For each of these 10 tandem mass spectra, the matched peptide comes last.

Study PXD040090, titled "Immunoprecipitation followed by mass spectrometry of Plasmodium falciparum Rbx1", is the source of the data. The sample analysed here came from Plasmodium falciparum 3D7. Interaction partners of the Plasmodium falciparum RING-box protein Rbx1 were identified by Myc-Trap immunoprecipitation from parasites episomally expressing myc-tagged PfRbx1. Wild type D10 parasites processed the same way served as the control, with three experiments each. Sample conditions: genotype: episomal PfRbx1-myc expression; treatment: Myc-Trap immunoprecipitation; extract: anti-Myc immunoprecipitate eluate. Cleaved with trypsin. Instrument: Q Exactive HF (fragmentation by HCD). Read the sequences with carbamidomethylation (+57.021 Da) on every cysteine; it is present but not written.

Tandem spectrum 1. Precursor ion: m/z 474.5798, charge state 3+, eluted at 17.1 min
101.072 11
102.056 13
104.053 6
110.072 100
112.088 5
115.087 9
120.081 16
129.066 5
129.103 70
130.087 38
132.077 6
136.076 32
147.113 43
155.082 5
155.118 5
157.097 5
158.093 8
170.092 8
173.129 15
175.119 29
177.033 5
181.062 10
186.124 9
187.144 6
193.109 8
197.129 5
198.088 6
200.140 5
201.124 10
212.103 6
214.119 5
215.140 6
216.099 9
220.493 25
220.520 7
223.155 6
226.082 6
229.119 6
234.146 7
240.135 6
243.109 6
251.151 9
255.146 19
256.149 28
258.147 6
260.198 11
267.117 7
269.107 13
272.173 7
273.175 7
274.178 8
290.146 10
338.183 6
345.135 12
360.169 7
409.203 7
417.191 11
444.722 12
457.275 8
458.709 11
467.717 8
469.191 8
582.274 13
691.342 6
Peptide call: HMEALHNTEVIK (0.99)
Mass error: +3.0 ppm | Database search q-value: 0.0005 | Order not fixed by the main ion series: H1-M2, E3-A4, E9-V10
Assigned peaks: imm. E (102.056), imm. M (104.053), imm. H (110.072), y1-18 (129.103), y1-17 (130.087), y1 (147.113), y2 (260.198), b2 (269.107), b6^2 (360.169), b7^2 (417.191), b8-18^2 (458.709), b8^2 (467.717), b4 (469.191), b5 (582.274)

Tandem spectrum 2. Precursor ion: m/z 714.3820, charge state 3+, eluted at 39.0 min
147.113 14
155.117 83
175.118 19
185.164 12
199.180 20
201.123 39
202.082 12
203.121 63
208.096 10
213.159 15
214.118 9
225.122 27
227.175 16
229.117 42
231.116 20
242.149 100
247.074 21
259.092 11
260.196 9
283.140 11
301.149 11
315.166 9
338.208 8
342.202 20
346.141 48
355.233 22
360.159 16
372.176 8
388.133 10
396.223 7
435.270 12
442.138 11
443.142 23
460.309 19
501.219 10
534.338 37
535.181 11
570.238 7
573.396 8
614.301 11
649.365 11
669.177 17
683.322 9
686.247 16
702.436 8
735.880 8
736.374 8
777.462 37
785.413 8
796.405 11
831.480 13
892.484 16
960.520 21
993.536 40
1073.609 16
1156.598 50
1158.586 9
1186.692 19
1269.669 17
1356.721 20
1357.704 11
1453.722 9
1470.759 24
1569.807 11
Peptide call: VMDIIVNSLYTDKDVFLR (0.99)
Mass error: +0.2 ppm | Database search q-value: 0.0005 | Order not fixed by the main ion series: V1-M2, F16-L17
Assigned peaks: y1 (175.118), a2 (203.121), b2 (231.116), int VNS-18 (283.140), int VNS (301.149), int NSL (315.166), int DII (342.202), b3 (346.141), int MDI (360.159), y3 (435.270), y4 (534.338), y5 (649.365), y12^2 (735.880), y6 (777.462), b7 (785.413), y7 (892.484), y8 (993.536), y9 (1156.598), y10 (1269.669), y11 (1356.721), y12-17 (1453.722), y12 (1470.759), y13 (1569.807)

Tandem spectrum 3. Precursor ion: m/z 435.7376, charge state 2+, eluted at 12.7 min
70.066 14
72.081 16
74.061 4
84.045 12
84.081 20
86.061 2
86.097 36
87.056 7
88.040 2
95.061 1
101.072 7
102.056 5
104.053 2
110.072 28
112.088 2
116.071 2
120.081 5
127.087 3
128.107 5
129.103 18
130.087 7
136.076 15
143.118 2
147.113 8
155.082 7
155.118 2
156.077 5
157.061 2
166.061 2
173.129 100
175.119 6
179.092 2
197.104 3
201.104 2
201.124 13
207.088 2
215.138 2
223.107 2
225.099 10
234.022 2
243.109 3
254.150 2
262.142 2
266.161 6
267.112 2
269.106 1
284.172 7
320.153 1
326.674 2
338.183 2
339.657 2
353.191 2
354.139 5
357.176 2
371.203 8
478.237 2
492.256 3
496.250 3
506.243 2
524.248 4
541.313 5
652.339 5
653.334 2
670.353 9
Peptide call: SIEGISHK (0.95)
Mass error: -0.0 ppm | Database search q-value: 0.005 | Order not fixed by the main ion series: S1-I2, G4-I5
Assigned peaks: imm. E-18 (84.045), imm. K-17 (84.081), imm. L/I (86.097), imm. E (102.056), imm. H (110.072), y1-18 (129.103), y1-17 (130.087), y1 (147.113), a2 (173.129), int SH-28 (197.104), b2 (201.124), int SH-18 (207.088), int SH (225.099), y2-18 (266.161), y2 (284.172), y6-18^2 (326.674), int ISH (338.183), y3-18 (353.191), y3 (371.203), y5 (541.313), y6-18 (652.339), y6 (670.353)

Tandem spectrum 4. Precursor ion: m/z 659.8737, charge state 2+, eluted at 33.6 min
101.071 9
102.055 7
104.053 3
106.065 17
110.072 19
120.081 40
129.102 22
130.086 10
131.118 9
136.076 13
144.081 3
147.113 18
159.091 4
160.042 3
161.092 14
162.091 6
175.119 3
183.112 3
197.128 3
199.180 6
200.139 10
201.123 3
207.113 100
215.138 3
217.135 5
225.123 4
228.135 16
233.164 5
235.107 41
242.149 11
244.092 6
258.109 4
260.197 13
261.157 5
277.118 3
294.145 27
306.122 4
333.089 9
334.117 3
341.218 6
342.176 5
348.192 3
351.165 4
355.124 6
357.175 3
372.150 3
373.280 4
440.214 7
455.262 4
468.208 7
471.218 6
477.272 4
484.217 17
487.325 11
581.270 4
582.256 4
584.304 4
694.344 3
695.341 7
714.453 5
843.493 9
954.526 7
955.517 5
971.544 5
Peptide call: SFLQENINILK (0.99)
Mass error: +2.7 ppm | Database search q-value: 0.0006 | Order not fixed by the main ion series: S1-F2, N6-I7
Assigned peaks: imm. Q (101.071), imm. E (102.055), imm. F (120.081), y1-18 (129.102), y1-17 (130.086), y1 (147.113), int NI-28 (200.139), a2 (207.113), int NI (228.135), b2 (235.107), int LQ (242.149), int EN (244.092), int QE (258.109), y2 (260.197), int INI (341.218), int NIN (342.176), b3 (348.192), int ENI (357.175), int QEN (372.150), y3 (373.280), int NINI (455.262), int ENIN (471.218), y8-18^2 (477.272), y4 (487.325), y6 (714.453), y7 (843.493), y8-17 (954.526), y8 (971.544)

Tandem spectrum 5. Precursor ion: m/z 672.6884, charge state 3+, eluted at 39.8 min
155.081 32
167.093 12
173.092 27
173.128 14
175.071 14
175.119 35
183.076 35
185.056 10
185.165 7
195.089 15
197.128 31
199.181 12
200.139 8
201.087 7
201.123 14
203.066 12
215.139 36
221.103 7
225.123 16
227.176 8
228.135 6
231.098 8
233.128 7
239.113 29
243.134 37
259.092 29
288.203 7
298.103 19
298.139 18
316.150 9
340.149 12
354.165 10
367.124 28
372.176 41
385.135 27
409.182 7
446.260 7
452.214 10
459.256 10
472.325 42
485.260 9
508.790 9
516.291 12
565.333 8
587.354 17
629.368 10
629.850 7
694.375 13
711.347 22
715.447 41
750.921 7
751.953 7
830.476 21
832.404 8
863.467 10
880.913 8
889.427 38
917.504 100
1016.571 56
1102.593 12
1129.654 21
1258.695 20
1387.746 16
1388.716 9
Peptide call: EADSLIEELVSDKDAIIR (0.99)
Mass error: +0.5 ppm | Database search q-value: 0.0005 | Order not fixed by the main ion series: E1-A2, D3-L5, A15-I16
Assigned peaks: a2 (173.092), int SL-28 (173.128), int DS-28 (175.071), y1 (175.119), b2-18 (183.076), int DS-18 (185.056), int LI-28 (199.181), b2 (201.087), int SL (201.123), int DS (203.066), int IE-28 (215.139), int IE-18 (225.123), int LI (227.176), int EE-28 (231.098), int IE (243.134), int EE (259.092), y2 (288.203), b3-18 (298.103), int DSL-18 (298.139), int DSL (316.150), int IEE-18 (354.165), int IEE (372.176), b4-18 (385.135), y8^2 (459.256), y4 (472.325), int LIEE (485.260), y9^2 (508.790), y10^2 (565.333), y5 (587.354), y11^2 (629.850), y12^2 (694.375), y6 (715.447), y13^2 (750.921), y7 (830.476), y8 (917.504), y9 (1016.571), y10 (1129.654), y11 (1258.695), y12 (1387.746)

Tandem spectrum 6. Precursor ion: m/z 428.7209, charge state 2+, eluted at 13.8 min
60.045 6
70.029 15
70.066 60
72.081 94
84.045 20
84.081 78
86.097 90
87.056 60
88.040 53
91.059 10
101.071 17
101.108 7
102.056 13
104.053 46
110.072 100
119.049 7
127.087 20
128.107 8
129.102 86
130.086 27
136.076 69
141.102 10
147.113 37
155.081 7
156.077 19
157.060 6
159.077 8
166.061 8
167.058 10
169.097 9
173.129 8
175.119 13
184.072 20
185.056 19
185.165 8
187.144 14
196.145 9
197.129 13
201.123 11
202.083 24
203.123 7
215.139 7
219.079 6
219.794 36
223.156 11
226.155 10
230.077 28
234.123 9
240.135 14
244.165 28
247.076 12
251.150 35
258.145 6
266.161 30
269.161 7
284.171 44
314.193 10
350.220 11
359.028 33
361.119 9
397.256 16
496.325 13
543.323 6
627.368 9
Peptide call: NDMVLHK (0.98)
Mass error: -0.0 ppm | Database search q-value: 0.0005 | Order not fixed by the main ion series: N1-D2
Assigned peaks: imm. V (72.081), imm. K-17 (84.081), imm. L/I (86.097), a1 (87.056), imm. D (88.040), imm. K (101.108), imm. M (104.053), imm. H (110.072), y1-18 (129.102), y1-17 (130.086), y1 (147.113), a2 (202.083), b2 (230.077), y2-18 (266.161), y2 (284.171), int VLH (350.220), b3 (361.119), y3 (397.256), y4 (496.325), y5 (627.368)

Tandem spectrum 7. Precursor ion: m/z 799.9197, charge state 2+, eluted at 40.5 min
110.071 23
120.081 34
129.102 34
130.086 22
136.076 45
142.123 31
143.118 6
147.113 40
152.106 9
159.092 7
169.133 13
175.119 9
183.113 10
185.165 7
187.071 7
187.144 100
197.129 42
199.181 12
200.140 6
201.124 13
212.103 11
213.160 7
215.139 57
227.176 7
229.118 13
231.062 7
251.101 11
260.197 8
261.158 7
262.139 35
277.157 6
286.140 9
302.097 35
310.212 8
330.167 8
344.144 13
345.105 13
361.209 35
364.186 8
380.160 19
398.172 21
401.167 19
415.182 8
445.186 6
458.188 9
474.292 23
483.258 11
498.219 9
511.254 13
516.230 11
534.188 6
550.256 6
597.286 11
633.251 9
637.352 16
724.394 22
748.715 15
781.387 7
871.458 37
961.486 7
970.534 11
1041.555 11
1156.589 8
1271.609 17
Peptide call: ITIDDAVFSYIVDK (0.99)
Mass error: +0.6 ppm | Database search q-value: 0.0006 | Order not fixed by the main ion series: I1-T2
Assigned peaks: imm. F (120.081), y1-18 (129.102), y1-17 (130.086), imm. Y (136.076), y1 (147.113), int IV-28 (185.165), int DA (187.071), a2 (187.144), b2-18 (197.129), int ID-28 (201.124), int IV (213.160), b2 (215.139), int ID (229.118), int DD (231.062), int SY (251.101), y2 (262.139), int YI (277.157), int DAV (286.140), int DDA (302.097), b3-18 (310.212), int TID (330.167), int IDD (344.144), y3 (361.209), int SYI (364.186), int FSY-18 (380.160), int FSY (398.172), int DDAV (401.167), int IDDA (415.182), y4 (474.292), int FSYI (511.254), y5 (637.352), y6 (724.394), y7 (871.458), y8 (970.534), y9 (1041.555), y10 (1156.589), y11 (1271.609)

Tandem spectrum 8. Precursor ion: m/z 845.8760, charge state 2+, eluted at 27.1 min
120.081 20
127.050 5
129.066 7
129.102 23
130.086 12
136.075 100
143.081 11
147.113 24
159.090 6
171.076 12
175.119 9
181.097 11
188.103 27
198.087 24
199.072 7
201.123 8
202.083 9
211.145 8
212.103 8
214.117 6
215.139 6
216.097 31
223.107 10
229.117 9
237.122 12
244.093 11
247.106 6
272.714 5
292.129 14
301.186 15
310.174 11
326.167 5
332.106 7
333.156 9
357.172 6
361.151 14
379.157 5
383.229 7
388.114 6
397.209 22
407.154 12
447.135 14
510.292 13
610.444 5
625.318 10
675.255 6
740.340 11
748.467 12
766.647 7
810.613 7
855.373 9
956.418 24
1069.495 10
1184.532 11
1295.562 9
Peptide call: NTYQDITDDDLSYK (0.99)
Mass error: +0.3 ppm | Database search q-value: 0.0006 | Order not fixed by the main ion series: N1-T2
Assigned peaks: y1-18 (129.102), y1-17 (130.086), imm. Y (136.075), y1 (147.113), a2 (188.103), b2-18 (198.087), b2-17 (199.072), int LS (201.123), int IT (215.139), b2 (216.097), int DI (229.117), int QD (244.093), int YQ (292.129), y2 (310.174), int TDD (332.106), b3-18 (361.151), b3 (379.157), y3 (397.209), int YQD (407.154), int TDDD (447.135), y4 (510.292), y5 (625.318), y6 (740.340), y7 (855.373), y8 (956.418), y9 (1069.495), y10 (1184.532), y11-17 (1295.562)

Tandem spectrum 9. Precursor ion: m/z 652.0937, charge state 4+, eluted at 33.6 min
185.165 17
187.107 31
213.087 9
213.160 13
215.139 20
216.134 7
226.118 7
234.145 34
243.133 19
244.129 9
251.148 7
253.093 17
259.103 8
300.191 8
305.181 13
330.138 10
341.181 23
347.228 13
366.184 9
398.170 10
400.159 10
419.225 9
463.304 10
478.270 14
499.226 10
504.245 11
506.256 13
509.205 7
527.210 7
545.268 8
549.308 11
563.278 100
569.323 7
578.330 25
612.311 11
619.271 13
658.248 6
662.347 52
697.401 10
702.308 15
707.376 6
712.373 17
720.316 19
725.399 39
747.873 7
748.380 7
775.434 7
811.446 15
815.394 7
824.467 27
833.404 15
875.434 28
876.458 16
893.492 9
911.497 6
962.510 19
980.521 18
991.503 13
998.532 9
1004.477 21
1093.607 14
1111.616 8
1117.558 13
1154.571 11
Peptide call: VLIHDFVSSLPDKYDTLVGSNASK (0.99)
Mass error: +0.8 ppm | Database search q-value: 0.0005 | Order not fixed by the main ion series: V1-L2, I3-H4, P11-K13, D15-T16, S23-K24
Assigned peaks: a2 (185.165), int VS (187.107), int PD (213.087), b2 (213.160), int TL (215.139), y2-18 (216.134), y2 (234.145), int DK (244.129), int IH (251.148), int HD (253.093), int GSN (259.103), y3 (305.181), int GSNA (330.138), int PDK (341.181), int HDF (400.159), y4 (419.225), b4 (463.304), int HDFV (499.226), int PDKY (504.245), y5 (506.256), y6-18 (545.268), y6 (563.278), b5 (578.330), int PDKYD (619.271), y7 (662.347), a6 (697.401), int PDKYDT (720.316), b6 (725.399), y14^2 (747.873), y14^2 M+1 (748.380), y8 (775.434), b7 (824.467), b8-18 (893.492), b8 (911.497), b9-18 (980.521), y10 (991.503), b9 (998.532), b10-18 (1093.607), b10 (1111.616), y11 (1154.571)

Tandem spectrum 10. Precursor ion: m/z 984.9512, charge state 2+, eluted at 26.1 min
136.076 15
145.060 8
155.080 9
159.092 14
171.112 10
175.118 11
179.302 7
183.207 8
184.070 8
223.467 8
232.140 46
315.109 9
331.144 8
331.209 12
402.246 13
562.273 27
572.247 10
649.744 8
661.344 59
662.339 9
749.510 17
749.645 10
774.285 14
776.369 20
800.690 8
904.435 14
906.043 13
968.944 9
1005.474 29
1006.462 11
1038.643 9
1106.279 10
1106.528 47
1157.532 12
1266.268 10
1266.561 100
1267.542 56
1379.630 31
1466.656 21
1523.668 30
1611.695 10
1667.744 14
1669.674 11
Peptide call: IGMGSGSICTTQDVCAVGR (0.99)
Mass error: +0.8 ppm | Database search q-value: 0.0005 | Order not fixed by the main ion series: I1-G2, G4-S5
Assigned peaks: int GS (145.060), b2 (171.112), y1 (175.118), y2 (232.140), int VCA (331.144), y3 (331.209), y4 (402.246), y5 (562.273), b7-18 (572.247), y6 (661.344), y7 (776.369), y8 (904.435), y9 (1005.474), y10 (1106.528), y11 (1266.561), y12 (1379.630), y13 (1466.656), y14 (1523.668), y16 (1667.744)